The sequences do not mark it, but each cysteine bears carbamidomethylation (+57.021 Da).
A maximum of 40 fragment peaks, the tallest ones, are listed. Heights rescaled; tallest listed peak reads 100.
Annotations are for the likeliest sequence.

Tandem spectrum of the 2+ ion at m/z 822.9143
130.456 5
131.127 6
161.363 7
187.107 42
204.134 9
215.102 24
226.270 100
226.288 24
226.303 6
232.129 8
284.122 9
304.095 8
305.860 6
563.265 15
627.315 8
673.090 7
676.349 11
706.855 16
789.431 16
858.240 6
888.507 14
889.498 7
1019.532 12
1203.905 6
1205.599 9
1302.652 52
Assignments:
y_2 +GK: 204.13
y_5 +TEE: 563.27
y_6 +I: 676.35
y_7 +I: 789.43
y_8 +V: 888.51
y_9 +M: 1019.53
y_11 +GE: 1205.60
y_12 +P: 1302.65
b_2 +DV: 215.10
y_13-H2O 2+: 706.86
a_2: 187.11
PGE internal: 284.12
PGEMVI internal: 627.32
Likeliest peptide: DVQPGEMVIITEEGK
Estimated confidence: 99%
Runners-up: n/a
PTMs: none
Monoisotopic mass: 1643.8076 Da
Error: +3.9 ppm
Share of listed intensity explained: 55%
Bonds covered: 9 of 14
Precursor neutral mass: 1643.814 Da
Order not shown by the fragments: D1-V2, G5-E6, T11-E13, G14-K15

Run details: Species listed for the study: Synechocystis sp. PCC 6803 and Chlamydomonas reinhardtii. The sample: extract: co-immunoprecipitation eluate, in-gel trypsin digest. The protease used was trypsin. Fragmentation was done with HCD.